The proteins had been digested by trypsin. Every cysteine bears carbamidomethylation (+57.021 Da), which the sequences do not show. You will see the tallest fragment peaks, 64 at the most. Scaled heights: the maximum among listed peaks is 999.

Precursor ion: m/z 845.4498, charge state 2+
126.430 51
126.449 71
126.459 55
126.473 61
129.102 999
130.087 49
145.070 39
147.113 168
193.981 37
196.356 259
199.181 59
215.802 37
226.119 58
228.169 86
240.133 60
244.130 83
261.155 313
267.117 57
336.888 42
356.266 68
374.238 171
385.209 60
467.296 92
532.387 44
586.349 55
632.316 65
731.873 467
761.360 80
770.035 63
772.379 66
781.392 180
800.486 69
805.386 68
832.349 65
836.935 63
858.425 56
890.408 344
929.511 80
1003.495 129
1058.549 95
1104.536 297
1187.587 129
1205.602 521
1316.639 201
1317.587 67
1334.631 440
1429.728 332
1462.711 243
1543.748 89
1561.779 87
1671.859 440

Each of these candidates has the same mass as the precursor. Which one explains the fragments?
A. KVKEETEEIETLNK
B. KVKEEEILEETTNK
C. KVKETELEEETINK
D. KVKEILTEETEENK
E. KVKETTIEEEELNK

E, that is, KVKETTIEEEELNK. Compare the matched b and y ions: 13 for A, 11 for B, 15 for C, 11 for D and 20 for E.

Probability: 99%
Matched peaks: y1 147.113, y2 261.155, y3 374.238, y5 632.316, y6 761.360, y7 890.408, y8 1003.495, y9 1104.536, y10 1205.602, y11 1334.631, y12 1462.711, y12^2 731.873, y13 1561.779, y13^2 781.392, b2 228.169, b3 356.266, b5 586.349, b7 800.486, b11 1316.639, b12 1429.728, y1-H2O 129.102, y1-NH3 130.087, y2-NH3 244.130, y10-H2O 1187.587, y11-NH3 1317.587, b4-H2O 467.296, precursor-NH3^2 836.935